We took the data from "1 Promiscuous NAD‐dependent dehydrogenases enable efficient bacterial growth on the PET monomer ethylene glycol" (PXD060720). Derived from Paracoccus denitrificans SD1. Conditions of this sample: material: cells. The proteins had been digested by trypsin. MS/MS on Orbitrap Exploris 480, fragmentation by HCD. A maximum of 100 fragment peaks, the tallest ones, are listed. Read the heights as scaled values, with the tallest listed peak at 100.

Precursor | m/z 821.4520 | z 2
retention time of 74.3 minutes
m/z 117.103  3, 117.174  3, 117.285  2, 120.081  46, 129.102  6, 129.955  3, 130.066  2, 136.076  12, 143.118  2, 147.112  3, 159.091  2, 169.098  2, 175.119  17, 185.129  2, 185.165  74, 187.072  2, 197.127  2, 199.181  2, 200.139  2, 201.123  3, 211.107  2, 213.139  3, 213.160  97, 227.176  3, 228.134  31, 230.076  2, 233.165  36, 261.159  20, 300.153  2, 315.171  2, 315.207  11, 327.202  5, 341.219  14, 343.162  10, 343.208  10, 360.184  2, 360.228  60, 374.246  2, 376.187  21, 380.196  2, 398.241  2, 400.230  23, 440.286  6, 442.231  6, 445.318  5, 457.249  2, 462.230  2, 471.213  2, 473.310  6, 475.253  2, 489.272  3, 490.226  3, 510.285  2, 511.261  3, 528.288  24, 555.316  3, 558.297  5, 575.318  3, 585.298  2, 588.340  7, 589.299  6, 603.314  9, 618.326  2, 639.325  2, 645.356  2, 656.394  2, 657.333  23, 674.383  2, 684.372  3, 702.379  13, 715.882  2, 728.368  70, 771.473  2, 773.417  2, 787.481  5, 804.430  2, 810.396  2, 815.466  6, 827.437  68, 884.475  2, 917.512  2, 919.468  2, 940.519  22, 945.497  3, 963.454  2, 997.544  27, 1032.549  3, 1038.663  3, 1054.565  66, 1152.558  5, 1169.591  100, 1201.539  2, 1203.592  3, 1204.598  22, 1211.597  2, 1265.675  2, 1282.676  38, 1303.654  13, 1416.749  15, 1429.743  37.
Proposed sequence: VIFLDGGLVAEQGPAR
Probability correct: 0.99
Chemical formula: C74H120N20O22
Calculated mass: 1640.8886 Da
Matched intensity: 78%
Bonds covered: 13 of 15
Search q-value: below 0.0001
Organism: Paracoccus denitrificans
Neutral mass: 1640.889 Da
Annotation: y12+ at 1169.59, b2+ at 213.16, a2+ at 185.17, y7+ at 728.37, y8+ at 827.44, y11+ at 1054.57, b3+ at 360.23, imm. F at 120.08, y13+ at 1282.68, y14+ at 1429.74, IF-CO internal at 233.17, y10+ at 997.54, y5+ at 528.29, y6+ at 657.33, y4+ at 400.23, y9+ at 940.52, FLD internal at 376.19, IF internal at 261.16, y1+ at 175.12, b7+ at 702.38, y3+ at 343.21, LDGG internal at 343.16, b5+ at 588.34, b4+ at 473.31, b8+ at 815.47, a4+ at 445.32, GGLV internal at 327.20, y12-NH3+ at 1152.56, y5-NH3+ at 511.26, b7-H2O+ at 684.37, IFLD internal at 489.27, DGG internal at 230.08, y6-H2O+ at 639.33, a7+ at 674.38, IFL internal at 374.25, y12++ at 585.30, PA internal at 169.10, b6+ at 645.36, VAE internal at 300.15
Likely co-fragmented peptide: VQLVGDDLFVTNPAR (2+, m/z 822.44): b2+ at 228.13, b3+ at 341.22, b4+ at 440.29, y4+ at 457.25, y5+ at 558.30, y9+ at 1032.55, y11+ at 1204.60, y13+ at 1416.75